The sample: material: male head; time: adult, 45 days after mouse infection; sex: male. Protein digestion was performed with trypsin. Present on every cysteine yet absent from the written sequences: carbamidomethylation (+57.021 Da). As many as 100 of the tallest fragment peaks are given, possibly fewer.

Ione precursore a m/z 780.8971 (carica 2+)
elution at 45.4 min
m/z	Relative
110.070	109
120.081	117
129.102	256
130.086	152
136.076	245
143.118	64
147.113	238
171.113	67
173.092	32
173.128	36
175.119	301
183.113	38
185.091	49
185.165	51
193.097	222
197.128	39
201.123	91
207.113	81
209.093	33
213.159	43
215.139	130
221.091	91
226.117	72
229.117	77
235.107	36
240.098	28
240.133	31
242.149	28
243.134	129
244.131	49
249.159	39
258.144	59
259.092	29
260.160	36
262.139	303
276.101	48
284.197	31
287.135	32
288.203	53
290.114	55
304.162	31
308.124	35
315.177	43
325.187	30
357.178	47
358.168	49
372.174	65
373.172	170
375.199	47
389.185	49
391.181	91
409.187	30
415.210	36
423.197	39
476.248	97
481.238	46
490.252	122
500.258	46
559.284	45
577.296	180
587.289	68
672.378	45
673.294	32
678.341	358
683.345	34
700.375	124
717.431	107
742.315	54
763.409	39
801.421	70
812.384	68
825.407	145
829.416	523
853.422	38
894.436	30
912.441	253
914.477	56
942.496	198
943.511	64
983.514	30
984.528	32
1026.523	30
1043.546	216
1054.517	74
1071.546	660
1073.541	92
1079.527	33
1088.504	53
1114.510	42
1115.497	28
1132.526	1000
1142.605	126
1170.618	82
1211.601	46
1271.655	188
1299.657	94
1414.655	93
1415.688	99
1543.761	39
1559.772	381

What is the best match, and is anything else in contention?
1. RSQQSLELEVEDK [99%]

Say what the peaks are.
129.102 is y1-H2O, 130.086 is y1-NH3, 147.113 is y1, 244.131 is y2-H2O, 262.139 is y2, 372.174 is int. ELE, 373.172 is y3-H2O, 391.181 is y3, 415.210 is b7(2+), 490.252 is y4, 500.258 is b4, 577.296 is b10-NH3(2+), 587.289 is b5, 672.378 is a6, 683.345 is b6-NH3, 700.375 is b6, 801.421 is a7, 812.384 is b7-NH3, 829.416 is b7, 942.496 is b8, 1043.546 is a9, 1054.517 is b9-NH3, 1071.546 is b9, 1170.618 is b10, 1271.655 is a11, 1299.657 is b11

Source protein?
Mitochondrial-processing peptidase subunit beta (A0A3Q0KC72), residues 97 to 109.

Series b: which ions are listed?
b4, b5, b6, b7, b8, b9, b10 and b11.

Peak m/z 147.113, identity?
The identity of the m/z 147.113 peak is y1: the last residue (K), charge 1+.

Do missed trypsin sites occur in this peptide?
Cleavage was missed after R1, for a total of 1.